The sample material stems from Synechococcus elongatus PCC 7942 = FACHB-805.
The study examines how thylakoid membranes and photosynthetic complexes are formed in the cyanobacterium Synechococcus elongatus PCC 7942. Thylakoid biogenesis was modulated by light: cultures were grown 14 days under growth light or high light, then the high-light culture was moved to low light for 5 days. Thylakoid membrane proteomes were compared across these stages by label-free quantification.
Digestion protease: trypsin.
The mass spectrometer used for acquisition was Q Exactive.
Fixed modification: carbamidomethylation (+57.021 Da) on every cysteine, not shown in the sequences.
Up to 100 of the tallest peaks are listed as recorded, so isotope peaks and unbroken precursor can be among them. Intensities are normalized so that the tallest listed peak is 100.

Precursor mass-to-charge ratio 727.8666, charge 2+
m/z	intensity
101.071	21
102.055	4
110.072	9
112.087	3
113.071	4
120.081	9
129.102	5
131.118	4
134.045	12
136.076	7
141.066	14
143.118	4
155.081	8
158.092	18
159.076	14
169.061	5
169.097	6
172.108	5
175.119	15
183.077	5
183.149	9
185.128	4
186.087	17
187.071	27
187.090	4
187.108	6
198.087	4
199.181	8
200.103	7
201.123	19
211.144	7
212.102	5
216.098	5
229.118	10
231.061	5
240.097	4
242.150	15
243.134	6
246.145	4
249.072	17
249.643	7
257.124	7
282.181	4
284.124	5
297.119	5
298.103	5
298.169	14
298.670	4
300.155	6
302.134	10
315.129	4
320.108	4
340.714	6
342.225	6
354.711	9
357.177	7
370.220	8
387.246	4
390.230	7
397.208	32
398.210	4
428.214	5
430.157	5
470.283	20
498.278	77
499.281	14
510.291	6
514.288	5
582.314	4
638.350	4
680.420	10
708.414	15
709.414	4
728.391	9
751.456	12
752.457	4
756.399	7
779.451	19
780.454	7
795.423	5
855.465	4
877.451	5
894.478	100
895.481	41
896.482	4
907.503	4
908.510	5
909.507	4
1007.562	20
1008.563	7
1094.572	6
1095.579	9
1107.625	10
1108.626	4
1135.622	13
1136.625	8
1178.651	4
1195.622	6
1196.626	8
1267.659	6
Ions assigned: y1 +D (134.05), y2 +D (249.07), y3 +A (320.11), b3 +RNV (370.22), b4 +Q (498.28), b6 +PL (708.41), b6(2+) (354.71), b7 +A (779.45), b7(2+) (390.23), b8 +D (894.48), b9 +L (1007.56), b10 +Q (1135.62), y2-H2O (231.06), y4-H2O (430.16), b8-NH3 (877.45), a3 (342.23), a4 (470.28), a6 (680.42), a7 (751.46), a10 (1107.63), internal PLA (282.18), internal LAD (300.16), internal QAD (315.13), internal DLQ (357.18), internal PLAD (397.21), internal ADLQ (428.21), internal PLADL (510.29), internal PLADLQ (638.35), Imm-Q (101.07), Imm-R-NH3 (112.09), internal PLAD iso1 (398.21), b4 iso1 (499.28), b6 iso1 (709.41), a7 iso1 (752.46), b7 iso1 (780.45), b8 iso1 (895.48), b8 iso2 (896.48), b9 iso1 (1008.56), a10 iso1 (1108.63), b10 iso1 (1136.63)
Best match: RNVQPLADLQADD (near certain)
Modified residues: none; Elemental formula: C60H99N19O23; Calculated monoisotopic mass: 1453.7161 Da; Mass error: +1.7 ppm; Intensity explained: 56%; Bond coverage: 9 of 12; Precursor neutral mass: 1453.719 Da; Cleavage: one end was not made by the enzyme